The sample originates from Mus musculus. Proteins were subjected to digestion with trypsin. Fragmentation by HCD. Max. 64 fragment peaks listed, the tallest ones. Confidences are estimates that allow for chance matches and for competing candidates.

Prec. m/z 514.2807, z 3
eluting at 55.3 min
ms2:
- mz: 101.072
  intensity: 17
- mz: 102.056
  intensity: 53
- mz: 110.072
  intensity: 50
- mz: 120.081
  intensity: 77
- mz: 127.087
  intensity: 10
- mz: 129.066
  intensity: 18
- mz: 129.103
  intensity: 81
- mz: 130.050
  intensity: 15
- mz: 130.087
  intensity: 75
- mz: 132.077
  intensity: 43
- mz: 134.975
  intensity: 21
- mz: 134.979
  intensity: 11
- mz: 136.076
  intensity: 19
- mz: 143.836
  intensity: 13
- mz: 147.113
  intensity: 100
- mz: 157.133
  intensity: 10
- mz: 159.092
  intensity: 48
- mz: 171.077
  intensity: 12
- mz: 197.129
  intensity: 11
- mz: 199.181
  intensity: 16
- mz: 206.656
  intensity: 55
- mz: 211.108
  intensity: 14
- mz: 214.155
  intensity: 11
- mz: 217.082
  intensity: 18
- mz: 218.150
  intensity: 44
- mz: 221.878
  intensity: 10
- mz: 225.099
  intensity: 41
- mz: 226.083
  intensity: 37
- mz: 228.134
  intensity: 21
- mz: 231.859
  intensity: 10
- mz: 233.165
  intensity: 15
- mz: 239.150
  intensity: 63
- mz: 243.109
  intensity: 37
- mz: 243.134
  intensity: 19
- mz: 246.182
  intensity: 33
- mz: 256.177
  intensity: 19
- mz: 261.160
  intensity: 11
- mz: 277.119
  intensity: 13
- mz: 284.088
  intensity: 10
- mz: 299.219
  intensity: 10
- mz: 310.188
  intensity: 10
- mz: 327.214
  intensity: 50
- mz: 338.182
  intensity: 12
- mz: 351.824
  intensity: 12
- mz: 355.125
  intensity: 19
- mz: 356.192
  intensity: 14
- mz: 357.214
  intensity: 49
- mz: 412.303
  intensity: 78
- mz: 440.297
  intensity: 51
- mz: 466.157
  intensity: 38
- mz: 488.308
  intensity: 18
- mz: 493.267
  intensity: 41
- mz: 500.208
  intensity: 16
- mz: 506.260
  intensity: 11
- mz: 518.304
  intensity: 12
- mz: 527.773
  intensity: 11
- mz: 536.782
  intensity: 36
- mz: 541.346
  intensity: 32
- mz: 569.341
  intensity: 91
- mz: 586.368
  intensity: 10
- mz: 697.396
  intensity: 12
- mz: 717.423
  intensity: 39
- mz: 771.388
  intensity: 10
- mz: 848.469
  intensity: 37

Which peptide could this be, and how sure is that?
* NQLISHMLRTEAK, 0.99

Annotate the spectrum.
y1	147.113
y2	218.150
y6	717.423
y7	848.469
y8++	493.267
y9++	536.782
b2	243.109
b3	356.192
y1-H2O	129.103
y1-NH3	130.087
y9-H2O++	527.773
b2-H2O	225.099
b2-NH3	226.083
b3-H2O	338.182
immonium Q	101.072
immonium E	102.056
immonium H	110.072

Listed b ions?
b2 and b3.

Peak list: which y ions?
y1, y2, y6, y7, y8 and y9.

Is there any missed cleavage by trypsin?
The missed-cleavage count is 1, with no cut after R9.

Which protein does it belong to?
Palmitoyltransferase ZDHHC13 (Zdhhc13, Q9CWU2), residues 262 to 274.